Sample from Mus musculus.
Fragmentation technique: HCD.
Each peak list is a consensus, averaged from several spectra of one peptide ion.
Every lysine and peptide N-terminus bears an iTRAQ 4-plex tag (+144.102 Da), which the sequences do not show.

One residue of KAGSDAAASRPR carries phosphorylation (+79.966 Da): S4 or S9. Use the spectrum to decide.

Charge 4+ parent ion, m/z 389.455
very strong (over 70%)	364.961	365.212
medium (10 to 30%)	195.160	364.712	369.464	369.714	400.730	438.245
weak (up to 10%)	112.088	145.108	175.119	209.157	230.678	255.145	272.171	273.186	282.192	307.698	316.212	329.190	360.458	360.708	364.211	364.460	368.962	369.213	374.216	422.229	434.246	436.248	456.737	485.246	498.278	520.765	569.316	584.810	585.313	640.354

The modification resides on S4; written in full, KAGS(ph)DAAASRPR. The fragment evidence, y6++ at 329.190, y7++ at 364.712 and y8++ at 422.229, agrees with S4 but not with S9.

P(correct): 0.99
Fragment matches: 364.961 = precursor-H3PO4++++; 365.212 = b5-H3PO4++; 364.712 = y7++; 400.730 = b6-H3PO4++; 498.278 = y4-NH3; 569.316 = y5-NH3; 436.248 = b7-H3PO4++; 272.171 = y2; 209.157 = b1++; 175.119 = y1; 145.108 = intact tag; 307.698 = b4-H3PO4++; 273.186 = b3++; 456.737 = y9-H3PO4++; 640.354 = y6-NH3; 422.229 = y8++; 112.088 = imm R-NH3; 255.145 = y2-NH3; 329.190 = y6++